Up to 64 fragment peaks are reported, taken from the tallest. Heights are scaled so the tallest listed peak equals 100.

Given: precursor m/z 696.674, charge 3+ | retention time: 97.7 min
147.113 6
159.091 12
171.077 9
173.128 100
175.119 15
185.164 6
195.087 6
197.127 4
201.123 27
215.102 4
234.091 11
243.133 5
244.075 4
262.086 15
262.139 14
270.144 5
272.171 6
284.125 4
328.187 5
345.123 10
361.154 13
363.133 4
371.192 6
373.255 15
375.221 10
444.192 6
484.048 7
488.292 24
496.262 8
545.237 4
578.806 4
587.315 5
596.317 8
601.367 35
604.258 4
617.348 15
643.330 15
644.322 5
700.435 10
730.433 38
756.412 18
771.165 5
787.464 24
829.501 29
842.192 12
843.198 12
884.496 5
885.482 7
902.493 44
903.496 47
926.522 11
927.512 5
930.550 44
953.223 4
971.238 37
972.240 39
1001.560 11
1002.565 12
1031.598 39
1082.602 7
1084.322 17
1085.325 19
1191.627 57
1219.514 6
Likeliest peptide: FH(+57.02)DFLGDSWGILFSHPR - very low; (+57.02)-FHDFLGDSWGILFSHPR - very low
Too few site-determining ions to place the modification firmly.
Observed mass: 2087.000 Da
Peak identities (top candidate): 175.119 = y1+, 272.171 = y2+, 496.262 = y4+, 643.330 = y5+, 756.412 = y6+, 926.522 = y8+, 1219.514 = b10+, 159.091 = imm. W

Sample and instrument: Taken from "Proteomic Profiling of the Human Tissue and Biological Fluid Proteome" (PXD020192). Taxon: Homo sapiens. Recorded for this sample: material: medulla oblongata; clinical group: normal. Peptides were produced with trypsin as the protease. Which instrument and fragmentation? Q Exactive HF and HCD.